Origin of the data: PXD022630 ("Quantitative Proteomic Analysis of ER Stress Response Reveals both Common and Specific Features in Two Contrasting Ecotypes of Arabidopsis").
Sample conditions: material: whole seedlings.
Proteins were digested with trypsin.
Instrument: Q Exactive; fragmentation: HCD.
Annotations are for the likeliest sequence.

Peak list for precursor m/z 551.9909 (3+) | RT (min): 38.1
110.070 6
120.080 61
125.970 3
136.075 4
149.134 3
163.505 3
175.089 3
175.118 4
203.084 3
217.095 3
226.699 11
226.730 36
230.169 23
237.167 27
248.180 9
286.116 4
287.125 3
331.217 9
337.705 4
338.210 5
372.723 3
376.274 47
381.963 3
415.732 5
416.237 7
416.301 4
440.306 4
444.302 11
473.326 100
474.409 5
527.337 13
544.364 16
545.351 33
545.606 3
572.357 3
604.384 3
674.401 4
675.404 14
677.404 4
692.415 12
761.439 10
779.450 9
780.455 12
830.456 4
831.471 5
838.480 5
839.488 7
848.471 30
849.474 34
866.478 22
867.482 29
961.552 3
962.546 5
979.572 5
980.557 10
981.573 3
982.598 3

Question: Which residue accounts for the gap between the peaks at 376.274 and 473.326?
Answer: The spacing of 97.052 matches proline (P), whose residue mass is 97.053.

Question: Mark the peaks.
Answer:
473.33  y2
120.08  imm F
376.27  y1
545.35  b3
848.47  b6-H2O
237.17  y2²⁺
230.17  tag ion
866.48  b6
544.36  y3
675.40  y4
527.34  b3-H2O
692.42  b4
444.30  b2
761.44  b5-H2O
779.45  b5
331.22  b1
979.57  b7
962.55  y7
838.48  a6
338.21  y4²⁺
674.40  b4-H2O
416.30  a2
175.09  MA-CO internal
203.08  MA internal
961.55  b7-H2O

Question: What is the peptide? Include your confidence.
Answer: [TMT6plex]-TITFSSLMAPK[TMT6plex] [secure, 99%]